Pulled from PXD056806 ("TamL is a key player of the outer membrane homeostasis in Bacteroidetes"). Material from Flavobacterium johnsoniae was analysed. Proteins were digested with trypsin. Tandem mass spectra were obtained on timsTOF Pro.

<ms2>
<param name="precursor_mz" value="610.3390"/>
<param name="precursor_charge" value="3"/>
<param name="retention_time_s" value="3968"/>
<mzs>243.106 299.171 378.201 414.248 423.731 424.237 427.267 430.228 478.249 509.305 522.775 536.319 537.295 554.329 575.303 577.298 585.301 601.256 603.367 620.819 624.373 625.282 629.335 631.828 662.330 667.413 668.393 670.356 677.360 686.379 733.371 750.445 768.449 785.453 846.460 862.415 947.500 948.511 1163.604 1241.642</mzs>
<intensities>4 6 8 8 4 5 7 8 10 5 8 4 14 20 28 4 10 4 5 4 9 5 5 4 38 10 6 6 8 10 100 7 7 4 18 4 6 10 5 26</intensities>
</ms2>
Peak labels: y4 at 478.249 | y5 at 575.303 | y6 at 662.330 | y7 at 733.371 | y8 at 846.460 | y8 2+ at 423.731 | y9 at 947.500 | b3 at 243.106 | b6 at 554.329 | b7 at 667.413 | y12-H2O 2+ at 629.335 | b6-H2O at 536.319 | b8-H2O at 750.445 | internal LTNT at 430.228 | y8 2+ isotope at 424.237
Suggested sequence: GGQVVLLTNTLASPTTEK
Reliability: 99%
PTMs: none | Calculated monoisotopic mass: 1827.9942 Da | Intensity explained: 59% | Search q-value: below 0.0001 | Neutral mass: 1827.995 Da | Order taken from the database: G1-Q3, V4-L6, T8-N9, T15-K18